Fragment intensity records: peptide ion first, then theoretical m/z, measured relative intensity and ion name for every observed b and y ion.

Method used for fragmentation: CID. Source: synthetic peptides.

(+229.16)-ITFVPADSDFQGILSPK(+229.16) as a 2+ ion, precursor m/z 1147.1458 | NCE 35
Masse 343.25 Int. 12 b1
Masse 376.28 Int. 22 y1
Masse 444.30 Int. 16 b2
Masse 473.33 Int. 44 y2
Masse 560.36 Int. 19 y3
Masse 591.37 Int. 44 b3
Masse 660.87 Int. 2 y10^2
Masse 673.44 Int. 20 y4
Masse 690.44 Int. 83 b4
Masse 718.39 Int. 2 y11^2
Masse 786.53 Int. 9 y5
Masse 787.49 Int. 3 b5
Masse 802.43 Int. 9 y13^2
Masse 843.55 Int. 9 y6
Masse 851.96 Int. 2 y14^2
Masse 971.61 Int. 7 y7
Masse 973.56 Int. 41 b7
Masse 976.02 Int. 5 y16^2
Masse 1060.59 Int. 6 b8
Masse 1118.68 Int. 47 y8
Masse 1175.61 Int. 16 b9
Masse 1233.70 Int. 1 y9
Masse 1320.74 Int. 36 y10
Masse 1322.68 Int. 8 b10
Masse 1435.76 Int. 2 y11
Masse 1450.74 Int. 4 b11
Masse 1506.80 Int. 5 y12
Masse 1507.76 Int. 9 b12
Masse 1603.85 Int. 100 y13
Masse 1620.85 Int. 11 b13
Masse 1702.92 Int. 11 y14
Masse 1733.93 Int. 12 b14
Masse 1820.96 Int. 10 b15
Masse 1849.99 Int. 2 y15
Masse 1951.04 Int. 7 y16

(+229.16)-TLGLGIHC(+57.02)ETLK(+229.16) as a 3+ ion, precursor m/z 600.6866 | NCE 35
Masse 245.18 Int. 1 y2^2
Masse 331.22 Int. 3 b1
Masse 376.28 Int. 44 y1
Masse 440.24 Int. 5 y5^2
Masse 444.30 Int. 2 b2
Masse 461.29 Int. 49 b7^2
Masse 489.36 Int. 37 y2
Masse 501.32 Int. 6 b3
Masse 508.77 Int. 70 y6^2
Masse 541.30 Int. 40 b8^2
Masse 565.32 Int. 3 y7^2
Masse 590.41 Int. 53 y3
Masse 593.83 Int. 3 y8^2
Masse 605.83 Int. 9 b9^2
Masse 614.41 Int. 9 b4
Masse 650.37 Int. 2 y9^2
Masse 656.35 Int. 31 b10^2
Masse 671.43 Int. 44 b5
Masse 678.88 Int. 4 y10^2
Masse 712.89 Int. 13 b11^2
Masse 719.45 Int. 57 y4
Masse 735.42 Int. 4 y11^2
Masse 784.51 Int. 100 b6
Masse 879.48 Int. 68 y5
Masse 921.57 Int. 14 b7
Masse 1016.54 Int. 6 y6

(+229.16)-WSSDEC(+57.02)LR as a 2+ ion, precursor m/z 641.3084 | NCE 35
Masse 288.20 Int. 2 y2
Masse 416.25 Int. 14 b1
Masse 448.23 Int. 21 y3
Masse 503.28 Int. 6 b2
Masse 577.28 Int. 100 y4
Masse 590.31 Int. 6 b3
Masse 692.30 Int. 3 y5
Masse 705.34 Int. 99 b4
Masse 779.34 Int. 7 y6
Masse 834.38 Int. 25 b5
Masse 866.37 Int. 29 y7
Masse 994.41 Int. 19 b6
Masse 1107.50 Int. 11 b7

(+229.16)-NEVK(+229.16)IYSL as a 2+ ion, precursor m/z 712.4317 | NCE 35
Masse 344.21 Int. 10 b1
Masse 465.29 Int. 59 b4^2
Masse 473.26 Int. 31 b2
Masse 521.84 Int. 64 b5^2
Masse 572.32 Int. 13 b3
Masse 603.37 Int. 100 b6^2
Masse 646.88 Int. 65 b7^2
Masse 852.54 Int. 22 y5
Masse 929.58 Int. 4 b4
Masse 951.61 Int. 29 y6
Masse 1042.67 Int. 4 b5
Masse 1080.65 Int. 13 y7

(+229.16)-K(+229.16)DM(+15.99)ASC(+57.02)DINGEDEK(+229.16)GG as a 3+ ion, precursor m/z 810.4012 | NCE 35
Masse 351.73 Int. 41 b2^2
Masse 490.32 Int. 18 y3
Masse 584.30 Int. 6 b6^2
Masse 587.43 Int. 6 b1
Masse 619.36 Int. 47 y4
Masse 641.81 Int. 100 b7^2
Masse 698.35 Int. 18 b8^2
Masse 702.46 Int. 18 b2
Masse 734.39 Int. 29 y5
Masse 755.34 Int. 35 y12^2
Masse 783.89 Int. 76 b10^2
Masse 790.86 Int. 18 y13^2
Masse 848.41 Int. 18 b11^2
Masse 863.43 Int. 6 y6
Masse 905.92 Int. 41 b12^2
Masse 920.53 Int. 41 b4
Masse 921.89 Int. 18 y15^2
Masse 970.44 Int. 18 b13^2
Masse 1034.50 Int. 41 y8
Masse 1147.58 Int. 41 y9

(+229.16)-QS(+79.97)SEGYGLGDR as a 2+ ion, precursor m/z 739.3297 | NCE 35
Masse 290.15 Int. 2 y2
Masse 340.67 Int. 1 y6^2
Masse 347.17 Int. 6 y3
Masse 358.23 Int. 19 b1
Masse 369.18 Int. 2 y7^2
Masse 433.70 Int. 3 y8^2
Masse 460.25 Int. 8 y4
Masse 477.22 Int. 3 y9^2
Masse 517.27 Int. 26 y5
Masse 525.23 Int. 12 b2
Masse 560.72 Int. 3 y10^2
Masse 612.26 Int. 7 b3
Masse 680.34 Int. 27 y6
Masse 798.32 Int. 7 b5
Masse 866.40 Int. 17 y8
Masse 953.43 Int. 100 y9
Masse 961.39 Int. 19 b6
Masse 1018.41 Int. 7 b7
Masse 1120.43 Int. 9 y10
Masse 1131.49 Int. 14 b8
Masse 1188.51 Int. 4 b9
Masse 1303.54 Int. 37 b10

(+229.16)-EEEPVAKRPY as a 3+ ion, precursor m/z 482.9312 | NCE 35
Masse 182.08 Int. 6 y1
Masse 279.13 Int. 5 y2
Masse 282.17 Int. 1 y4^2
Masse 317.69 Int. 14 y5^2
Masse 359.21 Int. 7 b1
Masse 367.22 Int. 8 y6^2
Masse 415.75 Int. 89 y7^2
Masse 435.24 Int. 10 y3
Masse 488.26 Int. 12 b2
Masse 506.78 Int. 1 b7^2
Masse 544.79 Int. 4 y9^2
Masse 563.33 Int. 23 y4
Masse 584.83 Int. 7 b8^2
Masse 617.30 Int. 100 b3
Masse 633.36 Int. 8 b9^2
Masse 634.37 Int. 68 y5
Masse 714.35 Int. 11 b4
Masse 733.44 Int. 9 y6
Masse 813.42 Int. 10 b5
Masse 830.49 Int. 3 y7
Masse 884.46 Int. 3 b6

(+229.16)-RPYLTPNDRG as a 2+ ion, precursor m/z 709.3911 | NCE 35
Masse 232.14 Int. 23 y2
Masse 330.16 Int. 2 y6^2
Masse 347.17 Int. 3 y3
Masse 386.27 Int. 38 b1
Masse 461.21 Int. 1 y4
Masse 468.23 Int. 2 y8^2
Masse 479.29 Int. 2 b6^2
Masse 483.32 Int. 3 b2
Masse 516.76 Int. 2 y9^2
Masse 536.31 Int. 8 b7^2
Masse 558.26 Int. 14 y5
Masse 593.82 Int. 28 b8^2
Masse 646.39 Int. 7 b3
Masse 659.31 Int. 5 y6
Masse 671.88 Int. 60 b9^2
Masse 759.47 Int. 6 b4
Masse 772.39 Int. 5 y7
Masse 860.52 Int. 8 b5
Masse 935.46 Int. 1 y8
Masse 957.57 Int. 6 b6
Masse 1032.51 Int. 100 y9
Masse 1071.61 Int. 4 b7
Masse 1186.64 Int. 48 b8

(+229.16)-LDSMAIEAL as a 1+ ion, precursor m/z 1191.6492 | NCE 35
Masse 343.25 Int. 1 b1
Masse 458.28 Int. 18 b2
Masse 545.31 Int. 8 b3
Masse 676.35 Int. 22 b4
Masse 747.39 Int. 56 b5
Masse 860.47 Int. 64 b6
Masse 989.52 Int. 100 b7
Masse 1060.55 Int. 89 b8